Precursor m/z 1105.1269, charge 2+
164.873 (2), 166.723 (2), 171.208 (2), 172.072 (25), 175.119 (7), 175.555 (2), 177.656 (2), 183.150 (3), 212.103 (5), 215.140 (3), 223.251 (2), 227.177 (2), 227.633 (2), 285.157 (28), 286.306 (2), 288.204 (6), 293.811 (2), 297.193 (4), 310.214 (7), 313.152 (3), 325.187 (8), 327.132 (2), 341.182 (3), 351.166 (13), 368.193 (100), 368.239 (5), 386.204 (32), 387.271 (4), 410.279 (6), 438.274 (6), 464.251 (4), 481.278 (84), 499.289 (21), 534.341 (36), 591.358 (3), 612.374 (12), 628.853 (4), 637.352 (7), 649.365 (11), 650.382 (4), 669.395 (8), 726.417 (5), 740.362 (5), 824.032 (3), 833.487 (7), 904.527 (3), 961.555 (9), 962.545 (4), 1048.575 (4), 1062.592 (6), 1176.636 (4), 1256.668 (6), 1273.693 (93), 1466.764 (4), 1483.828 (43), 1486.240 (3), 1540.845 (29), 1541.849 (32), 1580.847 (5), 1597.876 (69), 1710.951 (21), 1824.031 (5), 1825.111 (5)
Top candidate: [Carbamyl]-QLTLLGGPIPNTGAALDFVLR (prob. 90%)
Mods: carbamylation on the N-terminus; Precursor error: +5.7 ppm; Matched intensity: 87%; Neutral mass: 2208.239 Da; Order not fixed by the main ion series: P8-I9, A15-L16
Peak annotations:
368.193 b3-H2O
1273.693 y12
481.278 b4-H2O
1597.876 y16
1483.828 y14
534.341 y4
386.204 b3
1541.849 y15 M+1
1540.845 y15
285.157 b2
172.072 b1
1710.951 y17
499.289 b4
612.374 b5
649.365 y5
961.555 y9
325.187 int. IPN
669.395 b6
833.487 y7
175.119 y1
637.352 y12^2
1256.668 y12-NH3
1062.592 y10
288.204 y2
212.103 int. PN
1824.031 y18
726.417 b7
1580.847 y16-NH3
1176.636 y11
387.271 y3
904.527 y8
215.140 int. LT
313.152 int. PNT
227.177 int. LL

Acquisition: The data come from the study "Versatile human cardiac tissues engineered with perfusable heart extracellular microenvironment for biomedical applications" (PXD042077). Material from Sus scrofa domesticus was analysed. Digestion enzyme: trypsin. For these measurements the instrument was Q Exactive HF and fragmentation was done by HCD.